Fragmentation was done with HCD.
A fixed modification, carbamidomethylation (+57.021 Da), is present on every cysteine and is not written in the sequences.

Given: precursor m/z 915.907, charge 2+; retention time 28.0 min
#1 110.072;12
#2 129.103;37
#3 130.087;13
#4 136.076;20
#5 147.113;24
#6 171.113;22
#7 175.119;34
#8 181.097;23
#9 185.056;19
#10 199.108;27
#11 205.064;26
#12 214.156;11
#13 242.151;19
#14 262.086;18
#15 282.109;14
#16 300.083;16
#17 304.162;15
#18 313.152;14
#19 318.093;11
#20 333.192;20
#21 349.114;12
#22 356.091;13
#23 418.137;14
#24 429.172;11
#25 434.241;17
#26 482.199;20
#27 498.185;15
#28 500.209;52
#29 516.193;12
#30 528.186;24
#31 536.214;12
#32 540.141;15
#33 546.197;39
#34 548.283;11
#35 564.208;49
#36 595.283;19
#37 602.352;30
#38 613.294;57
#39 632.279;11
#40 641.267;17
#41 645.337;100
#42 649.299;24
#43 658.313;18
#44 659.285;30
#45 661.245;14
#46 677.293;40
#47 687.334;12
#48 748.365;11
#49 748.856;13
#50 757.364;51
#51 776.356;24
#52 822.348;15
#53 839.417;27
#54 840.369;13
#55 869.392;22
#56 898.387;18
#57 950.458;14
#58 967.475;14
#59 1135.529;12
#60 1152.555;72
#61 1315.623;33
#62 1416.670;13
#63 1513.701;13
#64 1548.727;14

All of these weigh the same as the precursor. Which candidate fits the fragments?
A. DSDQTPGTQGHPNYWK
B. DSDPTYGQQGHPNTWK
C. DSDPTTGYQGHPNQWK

The peptide is DSDPTYGQQGHPNTWK (B).

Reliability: 0.99
Interpreted peaks:
110.072: imm H
129.103: y(1)-H2O
130.087: y(1)-NH3
136.076: imm Y
147.113: y(1)
171.113: internal PT-CO
181.097: internal PT-H2O
185.056: b(2)-H2O
199.108: internal PT
300.083: b(3)-H2O
313.152: internal PNT
318.093: b(3)
333.192: y(2)
434.241: y(3)
498.185: b(5)-H2O
516.193: b(5)
548.283: y(4)
645.337: y(5)
658.313: y(11)²⁺
661.245: b(6)-H2O
748.365: y(13)-H2O²⁺
748.856: y(13)-NH3²⁺
757.364: y(13)²⁺
839.417: y(7)
967.475: y(8)
1135.529: y(10)-NH3
1152.555: y(10)
1315.623: y(11)
1416.670: y(12)